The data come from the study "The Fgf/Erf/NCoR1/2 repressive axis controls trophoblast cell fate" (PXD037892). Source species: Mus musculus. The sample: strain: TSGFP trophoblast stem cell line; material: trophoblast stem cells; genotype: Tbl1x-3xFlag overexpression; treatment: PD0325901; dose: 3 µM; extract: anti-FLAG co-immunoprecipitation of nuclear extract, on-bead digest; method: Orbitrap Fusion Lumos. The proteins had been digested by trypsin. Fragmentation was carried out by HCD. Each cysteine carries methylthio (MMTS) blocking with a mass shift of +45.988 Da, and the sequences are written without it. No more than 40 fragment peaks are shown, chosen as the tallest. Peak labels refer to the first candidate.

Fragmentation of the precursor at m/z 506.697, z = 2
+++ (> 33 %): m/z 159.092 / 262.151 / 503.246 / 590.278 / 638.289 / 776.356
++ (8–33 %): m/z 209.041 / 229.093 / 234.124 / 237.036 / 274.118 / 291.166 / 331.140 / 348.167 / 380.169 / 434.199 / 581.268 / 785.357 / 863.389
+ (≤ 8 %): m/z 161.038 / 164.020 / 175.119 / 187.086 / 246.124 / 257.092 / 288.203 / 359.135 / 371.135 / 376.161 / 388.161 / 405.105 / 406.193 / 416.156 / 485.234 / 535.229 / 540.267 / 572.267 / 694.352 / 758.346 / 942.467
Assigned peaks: y3 +GSK (291.166), y4 +D (406.193), y5 +P (503.246), y6 +S (590.278), y7 +W (776.356), y8 +S (863.389), b2 +CS (237.036), y5-H2O (485.234), y6-H2O (572.267), y7-H2O (758.346), y7-NH3++ (380.169), b3-H2O (405.105), a2 (209.041), int(SW-CO) (246.124), int(SW) (274.118), imm(W) (159.092)
Assignment: CSWSPDGSK
Match probability: 99%
Modified residues: only the fixed ones
Monoisotopic mass: 1011.3790 Da
Matched intensity: 50%
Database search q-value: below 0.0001
Taxon: Mus musculus
Measured neutral mass: 1011.379 Da
Probable second peptide in the scan: GGNFGFGDSR (2+, m/z 507.23): y1 (175.119), b3 (229.093), y2 (262.151), b4 (376.161), y4 (434.199), y5 (581.268), y6 (638.289), y7 (785.357)